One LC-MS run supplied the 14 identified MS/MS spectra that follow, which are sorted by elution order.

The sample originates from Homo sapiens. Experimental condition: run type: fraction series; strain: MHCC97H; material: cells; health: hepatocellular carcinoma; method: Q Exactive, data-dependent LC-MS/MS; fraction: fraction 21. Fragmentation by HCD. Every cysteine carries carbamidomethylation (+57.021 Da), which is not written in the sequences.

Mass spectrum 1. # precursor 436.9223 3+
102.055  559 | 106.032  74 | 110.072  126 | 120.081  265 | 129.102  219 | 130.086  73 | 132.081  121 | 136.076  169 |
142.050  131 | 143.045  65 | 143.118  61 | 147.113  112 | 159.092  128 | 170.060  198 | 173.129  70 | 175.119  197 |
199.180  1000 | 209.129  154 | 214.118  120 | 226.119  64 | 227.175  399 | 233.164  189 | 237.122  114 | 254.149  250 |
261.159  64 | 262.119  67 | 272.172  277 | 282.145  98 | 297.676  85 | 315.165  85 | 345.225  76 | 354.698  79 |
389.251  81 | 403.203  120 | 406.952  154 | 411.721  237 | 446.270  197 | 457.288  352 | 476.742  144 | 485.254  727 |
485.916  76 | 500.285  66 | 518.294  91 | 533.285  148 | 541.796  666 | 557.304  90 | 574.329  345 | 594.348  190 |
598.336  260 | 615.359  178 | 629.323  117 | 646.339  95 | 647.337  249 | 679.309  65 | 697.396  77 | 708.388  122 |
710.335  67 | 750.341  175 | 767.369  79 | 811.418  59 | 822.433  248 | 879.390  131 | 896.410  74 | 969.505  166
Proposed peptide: ILIFNNHGKPR (99%)
Assigned peaks: y1 = 175.119 | y2 = 272.172 | y4 = 457.288 | y5 = 594.348 | y5^2+ = 297.676 | y6 = 708.388 | y6^2+ = 354.698 | y7 = 822.433 | y7^2+ = 411.721 | y8 = 969.505 | y8^2+ = 485.254 | y9^2+ = 541.796 | y10^2+ = 598.336 | b2 = 227.175 | y7-NH3^2+ = 403.203 | y8-NH3^2+ = 476.742 | y9-NH3^2+ = 533.285 | a2 = 199.180 | int(IF-CO) = 233.164 | int(IF) = 261.159 | int(FN) = 262.119 | immonium H = 110.072 | immonium F = 120.081

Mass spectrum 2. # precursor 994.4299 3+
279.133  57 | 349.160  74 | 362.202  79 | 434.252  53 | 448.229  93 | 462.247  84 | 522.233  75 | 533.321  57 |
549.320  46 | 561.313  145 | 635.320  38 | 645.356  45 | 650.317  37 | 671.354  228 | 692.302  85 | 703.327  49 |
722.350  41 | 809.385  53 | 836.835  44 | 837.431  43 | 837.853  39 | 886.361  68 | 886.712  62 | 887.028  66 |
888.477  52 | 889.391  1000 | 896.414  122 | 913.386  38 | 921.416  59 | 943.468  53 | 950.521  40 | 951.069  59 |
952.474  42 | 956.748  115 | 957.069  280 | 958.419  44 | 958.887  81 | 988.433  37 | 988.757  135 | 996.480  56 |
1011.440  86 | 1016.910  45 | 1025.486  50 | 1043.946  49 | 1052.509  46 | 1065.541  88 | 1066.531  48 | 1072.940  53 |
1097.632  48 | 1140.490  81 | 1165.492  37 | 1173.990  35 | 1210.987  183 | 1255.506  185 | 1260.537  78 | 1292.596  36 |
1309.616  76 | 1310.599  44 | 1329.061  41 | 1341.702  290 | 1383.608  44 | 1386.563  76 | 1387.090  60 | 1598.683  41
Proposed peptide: IPNHVFEIDEDCEKDEDSSSLCSQK (99%)
Assigned peaks: y3 = 362.202 | y4 = 522.233 | y5 = 635.320 | y6 = 722.350 | y7 = 809.385 | y8 = 896.414 | y9 = 1011.440 | y10 = 1140.490 | y11 = 1255.506 | y12 = 1383.608 | y12^2+ = 692.302 | y14^2+ = 836.835 | y16^2+ = 958.887 | y18^2+ = 1072.940 | y20^2+ = 1210.987 | y21^2+ = 1260.537 | y22^2+ = 1329.061 | b4 = 462.247 | b5 = 561.313 | b7 = 837.431 | b8 = 950.521 | b9 = 1065.541 | b11 = 1309.616 | b13 = 1598.683 | b15^2+ = 921.416 | b20^2+ = 1173.990 | b11-NH3 = 1292.596 | b20-NH3^2+ = 1165.492 | a4 = 434.252 | a5 = 533.321 | parent-H2O^3+ = 988.433 | parent-NH3^3+ = 988.757 | int(PNH) = 349.160 | int(PNHV) = 448.229

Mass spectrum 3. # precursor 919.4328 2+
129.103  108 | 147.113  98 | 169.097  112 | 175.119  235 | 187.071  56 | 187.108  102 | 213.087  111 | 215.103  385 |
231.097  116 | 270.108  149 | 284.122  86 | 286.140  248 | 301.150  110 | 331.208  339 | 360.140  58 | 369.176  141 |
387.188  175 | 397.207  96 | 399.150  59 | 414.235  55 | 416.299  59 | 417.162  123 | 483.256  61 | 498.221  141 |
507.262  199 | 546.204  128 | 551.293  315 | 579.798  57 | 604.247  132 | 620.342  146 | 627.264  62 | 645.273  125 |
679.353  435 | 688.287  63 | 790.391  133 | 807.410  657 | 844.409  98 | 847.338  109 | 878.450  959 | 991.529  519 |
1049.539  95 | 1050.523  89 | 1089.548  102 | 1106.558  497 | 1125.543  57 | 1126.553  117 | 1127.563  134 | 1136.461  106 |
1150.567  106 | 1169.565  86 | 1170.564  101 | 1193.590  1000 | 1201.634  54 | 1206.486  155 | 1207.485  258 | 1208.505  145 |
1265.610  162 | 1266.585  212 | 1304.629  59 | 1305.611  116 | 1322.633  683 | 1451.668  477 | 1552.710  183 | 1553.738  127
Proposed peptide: VDATEESDLAQQYGVRG (99%)
Assigned peaks: y3 = 331.208 | y5 = 551.293 | y6 = 679.353 | y7 = 807.410 | y8 = 878.450 | y9 = 991.529 | y10 = 1106.558 | y11 = 1193.590 | y12 = 1322.633 | y13 = 1451.668 | y14 = 1552.710 | b2 = 215.103 | b3 = 286.140 | b4 = 387.188 | b6 = 645.273 | b8 = 847.338 | y7-NH3 = 790.391 | y12-H2O = 1304.629 | y12-NH3 = 1305.611 | b4-H2O = 369.176 | b5-H2O = 498.221 | b6-H2O = 627.264 | a2 = 187.108 | int(DA) = 187.071 | int(TE-H2O) = 213.087 | int(TE) = 231.097 | int(TEE) = 360.140 | int(DATE) = 417.162

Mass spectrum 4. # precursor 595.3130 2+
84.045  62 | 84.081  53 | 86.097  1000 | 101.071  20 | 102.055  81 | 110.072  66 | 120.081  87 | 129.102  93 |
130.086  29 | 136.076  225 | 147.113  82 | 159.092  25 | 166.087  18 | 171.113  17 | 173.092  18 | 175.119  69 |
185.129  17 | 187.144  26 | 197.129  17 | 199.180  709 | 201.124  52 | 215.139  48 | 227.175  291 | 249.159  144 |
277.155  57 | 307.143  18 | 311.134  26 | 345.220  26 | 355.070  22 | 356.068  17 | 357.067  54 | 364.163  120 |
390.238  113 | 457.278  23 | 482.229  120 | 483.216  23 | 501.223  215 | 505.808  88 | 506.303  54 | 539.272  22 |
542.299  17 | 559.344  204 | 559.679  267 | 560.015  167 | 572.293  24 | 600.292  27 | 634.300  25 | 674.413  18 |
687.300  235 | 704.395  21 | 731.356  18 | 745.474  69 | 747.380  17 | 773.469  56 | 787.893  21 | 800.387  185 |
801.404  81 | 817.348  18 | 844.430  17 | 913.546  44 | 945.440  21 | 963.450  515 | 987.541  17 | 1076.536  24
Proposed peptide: LIYLWHGCK (99%)
Assigned peaks: y1 = 147.113 | y2 = 307.143 | y3 = 364.163 | y4 = 501.223 | y5 = 687.300 | y6 = 800.387 | y7 = 963.450 | y7^2+ = 482.229 | y8 = 1076.536 | b2 = 227.175 | b3 = 390.238 | y1-H2O = 129.102 | y1-NH3 = 130.086 | y4-H2O = 483.216 | a2 = 199.180 | int(IY-CO) = 249.159 | int(IY) = 277.155 | int(YLWH) = 600.292 | immonium K-NH3 = 84.081 | immonium L/I = 86.097 | immonium H = 110.072 | immonium Y = 136.076 | immonium W = 159.092

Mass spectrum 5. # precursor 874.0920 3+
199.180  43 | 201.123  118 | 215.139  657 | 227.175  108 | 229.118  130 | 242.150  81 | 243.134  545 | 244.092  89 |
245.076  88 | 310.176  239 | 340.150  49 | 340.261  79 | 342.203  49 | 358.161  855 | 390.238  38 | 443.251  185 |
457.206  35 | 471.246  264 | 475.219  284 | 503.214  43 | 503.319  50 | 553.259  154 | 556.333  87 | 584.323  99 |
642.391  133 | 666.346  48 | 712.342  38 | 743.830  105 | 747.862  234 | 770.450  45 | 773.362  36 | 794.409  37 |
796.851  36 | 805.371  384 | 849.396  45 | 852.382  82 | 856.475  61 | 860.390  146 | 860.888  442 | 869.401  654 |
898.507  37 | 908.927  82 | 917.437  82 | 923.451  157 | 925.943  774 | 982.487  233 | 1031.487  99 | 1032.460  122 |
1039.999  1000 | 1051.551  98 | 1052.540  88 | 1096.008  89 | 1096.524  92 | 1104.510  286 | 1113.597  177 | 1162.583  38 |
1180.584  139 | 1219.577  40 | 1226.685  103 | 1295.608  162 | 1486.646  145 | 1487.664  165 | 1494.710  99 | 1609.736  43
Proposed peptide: [+42.0106]-TRLEDLLQDAQDEKEQLNEYK (99%)
Assigned peaks: y2 = 310.176 | y4 = 553.259 | y5 = 666.346 | y6 = 794.409 | y7 = 923.451 | y8 = 1051.551 | y9 = 1180.584 | y10 = 1295.608 | y11^2+ = 712.342 | y12 = 1494.710 | y12^2+ = 747.862 | y13 = 1609.736 | y13^2+ = 805.371 | y14^2+ = 869.401 | y15^2+ = 925.943 | y16^2+ = 982.487 | y17^2+ = 1039.999 | y18^2+ = 1104.510 | y9-H2O = 1162.583 | y13-NH3^2+ = 796.851 | y14-H2O^2+ = 860.390 | y14-NH3^2+ = 860.888 | y15-NH3^2+ = 917.437 | y17-NH3^2+ = 1031.487 | y18-NH3^2+ = 1096.008 | int(LL-CO) = 199.180 | int(DL-CO) = 201.123 | int(LE-CO) = 215.139 | int(LL) = 227.175 | int(DL) = 229.118 | int(LQ) = 242.150 | int(LE) = 243.134 | int(QD) = 244.092 | int(ED) = 245.076 | int(LED-H2O) = 340.150 | int(DLL) = 342.203 | int(LED) = 358.161 | int(LEDL) = 471.246

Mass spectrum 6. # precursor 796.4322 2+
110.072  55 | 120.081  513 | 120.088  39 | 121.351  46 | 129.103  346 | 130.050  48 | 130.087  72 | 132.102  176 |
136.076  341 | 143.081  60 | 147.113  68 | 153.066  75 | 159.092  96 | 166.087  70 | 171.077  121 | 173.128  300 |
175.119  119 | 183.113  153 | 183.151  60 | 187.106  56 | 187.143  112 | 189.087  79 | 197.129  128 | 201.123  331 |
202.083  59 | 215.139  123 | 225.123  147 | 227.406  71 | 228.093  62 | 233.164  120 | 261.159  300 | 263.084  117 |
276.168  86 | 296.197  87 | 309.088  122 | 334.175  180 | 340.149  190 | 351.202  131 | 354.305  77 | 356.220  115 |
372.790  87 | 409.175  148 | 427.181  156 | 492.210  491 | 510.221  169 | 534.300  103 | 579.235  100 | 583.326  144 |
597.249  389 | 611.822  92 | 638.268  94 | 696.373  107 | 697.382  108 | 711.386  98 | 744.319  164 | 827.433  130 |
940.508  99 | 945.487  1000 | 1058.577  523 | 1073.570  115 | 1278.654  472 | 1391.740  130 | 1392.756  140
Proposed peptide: VTLGYLFSQGHLTR (99%)
Assigned peaks: y1 = 175.119 | y2 = 276.168 | y5 = 583.326 | y6 = 711.386 | y8 = 945.487 | y9 = 1058.577 | y11 = 1278.654 | y12 = 1391.740 | y12^2+ = 696.373 | b2 = 201.123 | b2-H2O = 183.113 | b3-H2O = 296.197 | a2 = 173.128 | int(TL-CO) = 187.143 | int(TL-H2O) = 197.129 | int(TL) = 215.139 | int(LF-CO) = 233.164 | int(LF) = 261.159 | int(LGY) = 334.175 | immonium H = 110.072 | immonium F = 120.081 | immonium Y = 136.076

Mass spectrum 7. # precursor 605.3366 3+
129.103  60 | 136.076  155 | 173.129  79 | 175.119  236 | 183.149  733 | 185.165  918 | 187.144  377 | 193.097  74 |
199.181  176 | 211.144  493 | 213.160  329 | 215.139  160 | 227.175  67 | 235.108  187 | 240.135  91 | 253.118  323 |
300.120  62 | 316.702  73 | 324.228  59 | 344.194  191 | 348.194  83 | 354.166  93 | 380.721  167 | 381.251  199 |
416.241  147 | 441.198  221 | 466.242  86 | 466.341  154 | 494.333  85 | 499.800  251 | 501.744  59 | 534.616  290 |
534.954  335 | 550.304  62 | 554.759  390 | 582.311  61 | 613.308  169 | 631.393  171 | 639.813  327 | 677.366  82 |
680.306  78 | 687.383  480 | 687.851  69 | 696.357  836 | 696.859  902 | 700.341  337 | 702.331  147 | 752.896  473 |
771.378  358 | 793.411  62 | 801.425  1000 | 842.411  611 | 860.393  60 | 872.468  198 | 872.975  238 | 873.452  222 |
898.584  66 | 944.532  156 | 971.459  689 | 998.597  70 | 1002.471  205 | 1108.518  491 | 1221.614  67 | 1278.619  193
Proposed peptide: VLPLLGLHEAASFYQR (99%)
Assigned peaks: y1 = 175.119 | y3 = 466.242 | y4 = 613.308 | y5 = 700.341 | y6 = 771.378 | y7 = 842.411 | y8 = 971.459 | y9 = 1108.518 | y9^2+ = 554.759 | y10 = 1221.614 | y11 = 1278.619 | y11^2+ = 639.813 | y12^2+ = 696.357 | y13^2+ = 752.896 | y14^2+ = 801.425 | y14^3+ = 534.616 | b2 = 213.160 | y12-NH3^2+ = 687.851 | a2 = 185.165 | int(LP-CO) = 183.149 | int(LL-CO) = 199.181 | int(LP) = 211.144 | int(LL) = 227.175 | int(SF) = 235.108 | int(LPL) = 324.228 | int(PLLG) = 381.251 | int(PLLGL) = 494.333 | int(PLLGLH) = 631.393 | immonium Y = 136.076 | y14^3+ isotope = 534.954 | y12^2+ isotope = 696.859

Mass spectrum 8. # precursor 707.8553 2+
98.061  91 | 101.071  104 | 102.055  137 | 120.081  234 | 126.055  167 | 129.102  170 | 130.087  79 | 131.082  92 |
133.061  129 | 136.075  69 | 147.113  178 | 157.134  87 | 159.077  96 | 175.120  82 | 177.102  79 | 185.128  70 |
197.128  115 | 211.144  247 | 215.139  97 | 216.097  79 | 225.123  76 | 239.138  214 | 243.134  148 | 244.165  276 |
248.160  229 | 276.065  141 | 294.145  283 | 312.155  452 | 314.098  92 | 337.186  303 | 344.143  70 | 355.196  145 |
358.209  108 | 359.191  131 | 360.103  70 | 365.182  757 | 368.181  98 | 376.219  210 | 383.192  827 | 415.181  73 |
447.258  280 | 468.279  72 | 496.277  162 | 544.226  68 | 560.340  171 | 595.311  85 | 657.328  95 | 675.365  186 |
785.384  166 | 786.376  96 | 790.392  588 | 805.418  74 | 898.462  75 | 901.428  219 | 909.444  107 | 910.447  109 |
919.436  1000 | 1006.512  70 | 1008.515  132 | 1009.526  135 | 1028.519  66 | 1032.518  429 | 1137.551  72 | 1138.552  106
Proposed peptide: [-17.0265]-QISALEDDLAQTK (99%)
Assigned peaks: y1 = 147.113 | y2 = 248.160 | y3 = 376.219 | y4 = 447.258 | y5 = 560.340 | y6 = 675.365 | y7 = 790.392 | y8 = 919.436 | y9 = 1032.518 | b2 = 225.123 | b3 = 312.155 | b4 = 383.192 | b5 = 496.277 | y1-H2O = 129.102 | y1-NH3 = 130.087 | y3-H2O = 358.209 | y3-NH3 = 359.191 | y8-H2O = 901.428 | b3-H2O = 294.145 | b4-H2O = 365.182 | a2 = 197.128 | a4 = 355.196 | a5 = 468.279 | int(SA-CO) = 131.082 | int(AL-CO) = 157.134 | int(SA) = 159.077 | int(AL) = 185.128 | int(LE-CO) = 215.139 | int(LE) = 243.134 | int(DDL) = 344.143 | int(EDD) = 360.103 | int(DDLA) = 415.181 | immonium Q = 101.071 | immonium E = 102.055

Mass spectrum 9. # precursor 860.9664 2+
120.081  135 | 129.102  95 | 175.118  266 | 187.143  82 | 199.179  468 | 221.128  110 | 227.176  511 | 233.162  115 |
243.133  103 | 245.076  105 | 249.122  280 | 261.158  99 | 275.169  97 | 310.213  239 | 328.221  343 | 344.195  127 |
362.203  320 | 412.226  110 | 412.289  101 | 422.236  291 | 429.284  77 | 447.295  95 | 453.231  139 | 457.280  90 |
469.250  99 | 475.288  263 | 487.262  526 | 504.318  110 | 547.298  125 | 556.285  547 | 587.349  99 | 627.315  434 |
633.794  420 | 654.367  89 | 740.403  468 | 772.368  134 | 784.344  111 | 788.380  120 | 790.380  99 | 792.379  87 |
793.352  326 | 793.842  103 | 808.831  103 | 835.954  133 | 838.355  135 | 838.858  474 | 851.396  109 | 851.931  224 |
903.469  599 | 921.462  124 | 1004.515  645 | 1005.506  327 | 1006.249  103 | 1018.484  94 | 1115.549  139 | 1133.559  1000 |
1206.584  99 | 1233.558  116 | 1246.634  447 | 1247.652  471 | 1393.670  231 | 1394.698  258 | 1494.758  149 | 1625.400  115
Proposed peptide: ILTFLETYLASGHQK (99%)
Assigned peaks: y2 = 275.169 | y3 = 412.226 | y4 = 469.250 | y5 = 556.285 | y6 = 627.315 | y7 = 740.403 | y8 = 903.469 | y9 = 1004.515 | y10 = 1133.559 | y11 = 1246.634 | y13 = 1494.758 | b2 = 227.176 | b3 = 328.221 | b4 = 475.288 | y1-H2O = 129.102 | y10-H2O = 1115.549 | b3-H2O = 310.213 | b4-H2O = 457.280 | a2 = 199.179 | a4 = 447.295 | int(TF-CO) = 221.128 | int(FL-CO) = 233.162 | int(LE) = 243.133 | int(TF) = 249.122 | int(FL) = 261.158 | int(LTF-H2O) = 344.195 | int(LTF) = 362.203 | immonium F = 120.081

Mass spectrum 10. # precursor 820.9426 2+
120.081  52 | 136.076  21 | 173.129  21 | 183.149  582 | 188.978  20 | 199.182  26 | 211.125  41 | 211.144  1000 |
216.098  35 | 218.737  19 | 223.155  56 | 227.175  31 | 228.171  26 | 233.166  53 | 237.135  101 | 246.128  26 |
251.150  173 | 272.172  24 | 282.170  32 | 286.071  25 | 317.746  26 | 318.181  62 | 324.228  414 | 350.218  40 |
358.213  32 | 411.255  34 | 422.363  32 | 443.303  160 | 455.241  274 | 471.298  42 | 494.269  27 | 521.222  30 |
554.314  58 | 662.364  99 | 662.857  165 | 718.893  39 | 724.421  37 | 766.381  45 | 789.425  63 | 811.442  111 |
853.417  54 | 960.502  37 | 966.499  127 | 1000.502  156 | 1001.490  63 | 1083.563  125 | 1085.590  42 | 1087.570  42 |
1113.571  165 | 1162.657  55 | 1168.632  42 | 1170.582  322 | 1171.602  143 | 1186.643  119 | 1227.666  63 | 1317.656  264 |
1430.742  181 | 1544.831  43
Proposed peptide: PLLFSGSQSGLVHIW (99%)
Assigned peaks: y2 = 318.181 | y3 = 455.241 | y4 = 554.314 | y6 = 724.421 | y7 = 811.442 | y10 = 1083.563 | y11 = 1170.582 | y12 = 1317.656 | y13 = 1430.742 | b2 = 211.144 | b3 = 324.228 | b4 = 471.298 | b11 = 1087.570 | b12 = 1186.643 | b13^2+ = 662.364 | b14^2+ = 718.893 | b12-H2O = 1168.632 | a2 = 183.149 | a4 = 443.303 | int(LL-CO) = 199.182 | int(SQ) = 216.098 | int(HI-CO) = 223.155 | int(LL) = 227.175 | int(VH) = 237.135 | int(HI) = 251.150 | int(LVH) = 350.218 | immonium F = 120.081

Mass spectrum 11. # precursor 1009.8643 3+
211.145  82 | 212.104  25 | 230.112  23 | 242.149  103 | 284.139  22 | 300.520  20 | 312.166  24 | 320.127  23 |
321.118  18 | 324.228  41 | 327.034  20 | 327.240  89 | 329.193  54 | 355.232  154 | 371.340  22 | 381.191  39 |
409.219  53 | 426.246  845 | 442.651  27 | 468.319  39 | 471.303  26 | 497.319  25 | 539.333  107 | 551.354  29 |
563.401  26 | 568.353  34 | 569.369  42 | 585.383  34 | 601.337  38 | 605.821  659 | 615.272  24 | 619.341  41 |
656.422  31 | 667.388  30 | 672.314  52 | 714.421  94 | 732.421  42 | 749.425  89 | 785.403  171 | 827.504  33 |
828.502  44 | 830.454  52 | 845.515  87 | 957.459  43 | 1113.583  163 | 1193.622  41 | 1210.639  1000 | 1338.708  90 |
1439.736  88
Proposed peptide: ALGILTYLGQSAAEAQTQPPWYQLPPGR picked at isotope +1 (90%)
Assigned peaks: y3 = 329.193 | y4 = 426.246 | y5 = 539.333 | y6 = 667.388 | y7 = 830.454 | y9 = 1113.583 | y10 = 1210.639 | y10^2+ = 605.821 | y11 = 1338.708 | y12 = 1439.736 | b3 = 242.149 | b4 = 355.232 | b5 = 468.319 | b6 = 569.369 | b7 = 732.421 | b8 = 845.515 | y3-NH3 = 312.166 | y4-NH3 = 409.219 | y10-NH3 = 1193.622 | b6-H2O = 551.354 | b7-H2O = 714.421 | b8-H2O = 827.504 | a4 = 327.240 | int(LP) = 211.145 | int(QT-H2O) = 212.104 | int(QT) = 230.112 | int(PW) = 284.139 | int(PPW) = 381.191 | int(PPWYQ) = 672.314 | int(PPWYQL) = 785.403 | b8-H2O isotope = 828.502

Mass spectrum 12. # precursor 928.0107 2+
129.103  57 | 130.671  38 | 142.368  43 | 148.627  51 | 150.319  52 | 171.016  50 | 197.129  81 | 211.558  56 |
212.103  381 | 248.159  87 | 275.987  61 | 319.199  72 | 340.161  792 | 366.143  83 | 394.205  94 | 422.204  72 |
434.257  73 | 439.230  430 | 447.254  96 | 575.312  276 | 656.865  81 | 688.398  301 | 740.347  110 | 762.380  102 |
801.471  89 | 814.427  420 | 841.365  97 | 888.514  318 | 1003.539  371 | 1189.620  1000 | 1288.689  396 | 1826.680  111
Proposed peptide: LLPNQVWDSIIQQATK picked at isotope +1 (90%)
Assigned peaks: y2 = 248.159 | y3 = 319.199 | y4 = 447.254 | y5 = 575.312 | y6 = 688.398 | y7 = 801.471 | y8 = 888.514 | y9 = 1003.539 | y10 = 1189.620 | y11 = 1288.689 | y14^2+ = 814.427 | y1-H2O = 129.103 | int(PN) = 212.103 | int(PNQ) = 340.161 | int(PNQV) = 439.230

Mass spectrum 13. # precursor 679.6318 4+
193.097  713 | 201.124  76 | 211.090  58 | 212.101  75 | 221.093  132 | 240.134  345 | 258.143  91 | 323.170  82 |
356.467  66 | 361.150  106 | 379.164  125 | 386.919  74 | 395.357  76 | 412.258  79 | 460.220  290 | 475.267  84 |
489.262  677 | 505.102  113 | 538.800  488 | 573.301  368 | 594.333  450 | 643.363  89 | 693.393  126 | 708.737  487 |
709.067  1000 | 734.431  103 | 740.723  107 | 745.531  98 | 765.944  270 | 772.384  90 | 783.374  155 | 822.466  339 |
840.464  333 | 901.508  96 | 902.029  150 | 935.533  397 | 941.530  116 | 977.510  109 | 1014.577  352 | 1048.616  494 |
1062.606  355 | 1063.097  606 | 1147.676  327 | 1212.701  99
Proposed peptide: GYGTVIPPQASLVFHVLLIDVHNPK picked at isotope +1 (90%)
Assigned peaks: y5 = 594.333 | y8 = 935.533 | y9 = 1048.616 | y10 = 1147.676 | y13^2+ = 765.944 | y16^2+ = 901.508 | y19^2+ = 1062.606 | y19^3+ = 708.737 | b2 = 221.093 | b4 = 379.164 | b4-H2O = 361.150 | b5-H2O = 460.220 | b6-H2O = 573.301 | a2 = 193.097 | int(TV) = 201.124 | int(NP) = 212.101 | int(GTV-H2O) = 240.134 | int(GTV) = 258.143 | int(PPQ) = 323.170 | y19^3+ isotope = 709.067

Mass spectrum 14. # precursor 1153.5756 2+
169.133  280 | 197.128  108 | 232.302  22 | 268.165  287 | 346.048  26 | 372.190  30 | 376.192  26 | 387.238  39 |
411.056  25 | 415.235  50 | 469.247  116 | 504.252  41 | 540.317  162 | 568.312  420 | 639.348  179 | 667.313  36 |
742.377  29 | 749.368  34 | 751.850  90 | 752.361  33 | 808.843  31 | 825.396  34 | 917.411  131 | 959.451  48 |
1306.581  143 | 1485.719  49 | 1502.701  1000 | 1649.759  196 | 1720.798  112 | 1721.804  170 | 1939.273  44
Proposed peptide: QFLPVAFPVGNAFSYYQSNR picked at isotope +1 (90%)
Assigned peaks: y3 = 376.192 | y4 = 504.252 | y5 = 667.313 | y7 = 917.411 | y11 = 1306.581 | y13 = 1502.701 | y13^2+ = 751.850 | y14 = 1649.759 | y14^2+ = 825.396 | y15 = 1720.798 | b3-NH3 = 372.190 | b4-NH3 = 469.247 | b5-NH3 = 568.312 | b6-NH3 = 639.348 | int(PV-CO) = 169.133 | int(PV) = 197.128 | int(PVA) = 268.165 | int(PVAF) = 415.235 | y15 isotope = 1721.804